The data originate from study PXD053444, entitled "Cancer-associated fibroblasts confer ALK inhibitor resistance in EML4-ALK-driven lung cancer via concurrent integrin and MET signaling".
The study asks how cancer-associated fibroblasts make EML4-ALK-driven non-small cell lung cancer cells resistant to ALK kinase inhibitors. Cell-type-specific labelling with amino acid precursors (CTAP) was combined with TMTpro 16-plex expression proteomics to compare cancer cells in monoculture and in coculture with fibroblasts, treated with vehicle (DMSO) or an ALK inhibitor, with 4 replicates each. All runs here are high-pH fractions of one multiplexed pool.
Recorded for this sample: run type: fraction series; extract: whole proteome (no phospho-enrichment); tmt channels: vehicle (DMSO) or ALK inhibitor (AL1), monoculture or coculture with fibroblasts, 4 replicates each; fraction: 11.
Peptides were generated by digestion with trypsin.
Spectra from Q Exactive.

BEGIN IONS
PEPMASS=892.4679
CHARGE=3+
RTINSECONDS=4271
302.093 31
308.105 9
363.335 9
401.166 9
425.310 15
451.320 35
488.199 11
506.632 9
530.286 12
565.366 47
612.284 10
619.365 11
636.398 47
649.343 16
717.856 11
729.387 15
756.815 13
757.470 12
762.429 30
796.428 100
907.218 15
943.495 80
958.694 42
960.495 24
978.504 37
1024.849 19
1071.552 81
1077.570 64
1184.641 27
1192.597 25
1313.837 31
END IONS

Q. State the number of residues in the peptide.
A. It has 18 residues.

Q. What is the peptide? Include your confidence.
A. [TMTpro]-SQELESVDEGLLQFC[Carbamidomethyl]ANK[TMTpro]
Assignment confidence: 99%

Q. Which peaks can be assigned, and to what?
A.
| m/z | ion |
|---|---|
| 308.105 | FC[Carbamidomethyl] internal |
| 401.166 | VDEG internal |
| 451.320 | y1 |
| 565.366 | y2 |
| 619.365 | y3-NH3 |
| 636.398 | y3 |
| 649.343 | b3 |
| 762.429 | b4 |
| 796.428 | y4 |
| 943.495 | y5 |
| 960.495 | b6-H2O |
| 978.504 | b6 |
| 1071.552 | y6 |
| 1077.570 | b7 |
| 1184.641 | y7 |
| 1192.597 | b8 |

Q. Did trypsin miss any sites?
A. Zero.

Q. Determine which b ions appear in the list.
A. b3, b4, b6, b7 and b8.

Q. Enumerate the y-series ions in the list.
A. y1, y2, y3, y4, y5, y6 and y7.